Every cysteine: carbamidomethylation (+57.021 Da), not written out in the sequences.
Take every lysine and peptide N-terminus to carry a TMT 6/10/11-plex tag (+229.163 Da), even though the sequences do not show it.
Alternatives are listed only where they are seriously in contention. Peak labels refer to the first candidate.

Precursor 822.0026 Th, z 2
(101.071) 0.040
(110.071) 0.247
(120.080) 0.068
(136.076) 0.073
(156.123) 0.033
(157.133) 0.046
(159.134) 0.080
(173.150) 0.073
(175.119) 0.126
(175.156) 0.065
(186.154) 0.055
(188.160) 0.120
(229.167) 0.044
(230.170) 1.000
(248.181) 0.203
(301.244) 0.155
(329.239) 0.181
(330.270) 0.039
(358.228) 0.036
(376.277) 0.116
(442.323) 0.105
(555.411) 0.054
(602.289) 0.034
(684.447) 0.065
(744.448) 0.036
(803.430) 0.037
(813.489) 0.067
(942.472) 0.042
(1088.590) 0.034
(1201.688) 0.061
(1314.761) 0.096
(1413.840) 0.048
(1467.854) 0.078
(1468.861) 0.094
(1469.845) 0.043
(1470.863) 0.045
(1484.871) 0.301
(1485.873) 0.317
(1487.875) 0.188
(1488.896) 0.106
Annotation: y1 +R 175.119, y4 +YYT 602.289, y6 +EK 1088.590, y7 +I 1201.688, y8 +I 1314.761, b1 +V 329.239, b2 +I 442.323, b3 +I 555.411, b4 +E 684.447, b8 1468.861, a1 301.244, parent-NH3 2+ 813.489, Y immonium 136.076, tag ion 230.170
Potential peptides:
#1 VIIEKYYTR (prob. 99%)
Modified residues: only the fixed ones
Chemical formula: C72[13C]8H129N15[15N]2O19
Monoisotopic mass: 1641.9860 Da
Precursor mass error: +2.8 ppm
Explained intensity: 46%
Backbone bonds with an ion: 6 of 8
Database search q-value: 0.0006

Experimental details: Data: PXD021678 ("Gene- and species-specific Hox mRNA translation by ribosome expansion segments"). Sample origin: Mus musculus. Sample conditions: strain: C3H/10T1/2; material: cell lysate; extract: 4xS1m aptamer RNA pulldown, RNase A eluate. Enzyme used for proteolysis: trypsin. Mass spectrometer: LTQ Orbitrap Elite. Fragmentation method: HCD.